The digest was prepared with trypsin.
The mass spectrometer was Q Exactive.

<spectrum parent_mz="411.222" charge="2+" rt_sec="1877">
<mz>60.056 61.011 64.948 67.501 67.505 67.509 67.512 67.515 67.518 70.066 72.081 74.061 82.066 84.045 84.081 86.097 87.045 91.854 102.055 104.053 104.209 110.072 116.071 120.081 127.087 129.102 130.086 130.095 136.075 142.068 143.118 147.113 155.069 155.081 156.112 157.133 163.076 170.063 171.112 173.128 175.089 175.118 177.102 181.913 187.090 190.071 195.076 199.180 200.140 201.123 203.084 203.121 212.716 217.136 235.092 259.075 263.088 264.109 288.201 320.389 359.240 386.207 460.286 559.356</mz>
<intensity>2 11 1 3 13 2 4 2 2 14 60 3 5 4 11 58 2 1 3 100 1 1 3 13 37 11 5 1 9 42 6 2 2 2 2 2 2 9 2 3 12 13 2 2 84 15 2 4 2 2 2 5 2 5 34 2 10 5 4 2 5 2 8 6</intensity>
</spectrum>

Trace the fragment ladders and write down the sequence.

With a charge of 2+, the precursor at m/z 411.222 amounts to 820.429 Da as a neutral molecule.

With water plus a proton (19.018) as the starting point, the y ladder from the C-terminus reads:
y1 175.118: +156.100 = R
y2 288.201: +113.083 = L/I
y3 359.240: +71.039 = A
y4 460.286: +101.046 = T
y5 559.356: +99.070 = V
Remaining mass between the last y ion and MH+: 262.08 = maybe D + F, or D + M(+15.99), or M + M; order not shown

Partial sequence: [262.08]VTALR. Mass does not tell L from I, so L stands for either.

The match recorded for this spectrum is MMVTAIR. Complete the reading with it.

262.08: MM, 262.081 by calculation
The whole peptide comes to 820.430 Da, against 820.429 measured.

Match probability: 0.99
Ions assigned:
* 72.081 = imm. V
* 74.061 = imm. T
* 86.097 = imm. L/I
* 104.053 = imm. M
* 173.128 = int. VT-CO
* 175.118 = y1
* 201.123 = int. VT
* 235.092 = a2
* 263.088 = b2
* 288.201 = y2
* 359.240 = y3
* 460.286 = y4
* 559.356 = y5